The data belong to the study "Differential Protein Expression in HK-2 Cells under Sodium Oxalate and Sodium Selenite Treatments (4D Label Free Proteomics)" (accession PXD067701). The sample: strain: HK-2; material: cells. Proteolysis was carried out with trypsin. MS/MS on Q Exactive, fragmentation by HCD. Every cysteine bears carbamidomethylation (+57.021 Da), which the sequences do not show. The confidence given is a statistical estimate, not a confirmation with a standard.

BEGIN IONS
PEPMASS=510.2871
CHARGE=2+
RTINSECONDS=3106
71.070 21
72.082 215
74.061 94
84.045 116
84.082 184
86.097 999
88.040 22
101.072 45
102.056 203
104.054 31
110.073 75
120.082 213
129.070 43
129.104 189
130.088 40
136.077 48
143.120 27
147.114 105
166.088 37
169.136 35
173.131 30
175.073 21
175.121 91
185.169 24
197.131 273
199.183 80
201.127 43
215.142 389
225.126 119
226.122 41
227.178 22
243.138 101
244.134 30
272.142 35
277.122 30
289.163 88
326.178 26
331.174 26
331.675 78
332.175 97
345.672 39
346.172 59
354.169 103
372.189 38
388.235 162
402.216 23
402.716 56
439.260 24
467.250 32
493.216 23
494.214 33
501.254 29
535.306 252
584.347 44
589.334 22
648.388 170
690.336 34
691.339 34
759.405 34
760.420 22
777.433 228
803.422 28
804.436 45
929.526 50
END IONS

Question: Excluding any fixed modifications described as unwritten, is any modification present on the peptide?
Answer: No, none to report.

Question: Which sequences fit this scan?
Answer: EIELFVNR
Estimated probability: 0.99

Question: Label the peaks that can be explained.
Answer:
- 86.097: imm. L/I
- 215.142: a2
- 535.306: y4
- 777.433: y6
- 72.082: imm. V
- 120.082: imm. F
- 102.056: a1
- 648.388: y5
- 388.235: y3
- 225.126: b2-H2O
- 84.045: imm. E-H2O
- 354.169: b3-H2O
- 243.138: b2
- 175.121: y1
- 289.163: y2
- 272.142: y2-NH3
- 467.250: b4-H2O

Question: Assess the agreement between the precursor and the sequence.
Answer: The mass error is +14.6 ppm, as the calculated m/z is 510.2796.

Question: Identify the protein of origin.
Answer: Transmembrane 9 superfamily member 2 (TM9SF2, Q99805), residues 59 to 66.